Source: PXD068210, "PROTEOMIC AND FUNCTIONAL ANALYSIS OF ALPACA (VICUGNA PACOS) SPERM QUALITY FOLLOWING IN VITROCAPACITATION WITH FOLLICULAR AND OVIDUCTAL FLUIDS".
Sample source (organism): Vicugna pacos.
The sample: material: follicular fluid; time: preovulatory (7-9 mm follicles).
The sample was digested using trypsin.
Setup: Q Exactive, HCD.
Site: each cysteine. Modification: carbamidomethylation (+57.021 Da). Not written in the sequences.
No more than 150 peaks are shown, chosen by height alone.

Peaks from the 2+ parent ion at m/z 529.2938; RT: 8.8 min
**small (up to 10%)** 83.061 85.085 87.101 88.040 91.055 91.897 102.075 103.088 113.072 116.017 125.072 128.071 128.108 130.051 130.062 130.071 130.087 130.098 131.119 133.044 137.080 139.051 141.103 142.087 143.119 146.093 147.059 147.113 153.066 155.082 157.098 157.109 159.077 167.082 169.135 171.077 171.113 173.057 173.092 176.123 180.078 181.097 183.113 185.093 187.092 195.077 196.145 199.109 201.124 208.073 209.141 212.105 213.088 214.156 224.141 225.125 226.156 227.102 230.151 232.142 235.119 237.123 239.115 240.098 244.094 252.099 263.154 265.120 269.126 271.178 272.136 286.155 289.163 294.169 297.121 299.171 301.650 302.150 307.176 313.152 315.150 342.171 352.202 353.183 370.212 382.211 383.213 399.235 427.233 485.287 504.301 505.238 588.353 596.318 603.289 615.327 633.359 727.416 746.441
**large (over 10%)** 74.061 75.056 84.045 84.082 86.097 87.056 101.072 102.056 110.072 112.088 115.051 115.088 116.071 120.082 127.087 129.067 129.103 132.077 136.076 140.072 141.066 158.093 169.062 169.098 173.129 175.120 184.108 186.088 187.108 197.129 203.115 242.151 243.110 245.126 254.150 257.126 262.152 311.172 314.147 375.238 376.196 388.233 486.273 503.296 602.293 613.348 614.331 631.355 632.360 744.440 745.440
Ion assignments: 175.120: y1 +R, 262.152: y2 +S, 375.238: y3 +I, 503.296: y4 +Q, 631.355: y5 +Q, 744.440: y6 +I, 129.067: b2 +AG, 186.088: b3 +G, 314.147: b4 +Q, 427.233: b5 +I, 157.109: y1-H2O, 245.126: y2-NH3, 485.287: y4-H2O, 486.273: y4-NH3, 613.348: y5-H2O, 614.331: y5-NH3, 307.176: y5-H2O 2+, 727.416: y6-NH3, 297.121: b4-NH3, 101.072: a2, 158.093: a3, 286.155: a4, 399.235: a5, 243.110: internal-GGQ, 299.171: internal-GQI, 370.212: internal-QIQ, 84.045: immonium Q-NH3, 86.097: immonium L/I, 112.088: immonium R-NH3, 87.101: immonium L/I isotope, 102.075: a2 isotope, 176.123: y1 isotope, 187.092: b3 isotope, 263.154: y2 isotope, 315.150: b4 isotope, 504.301: y4 isotope, 632.360: y5 isotope, 633.359: y5 2nd isotope, 745.440: y6 isotope, 746.441: y6 2nd isotope
Matches:
1. AGGQIQQISR - fairly high
Elemental formula: C43H76N16O15; Precursor mass error: +5.1 ppm; Cleavages seen: 8 of 9; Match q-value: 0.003; Organism: Vicugna pacos; Residues the ladder does not order: A1-G2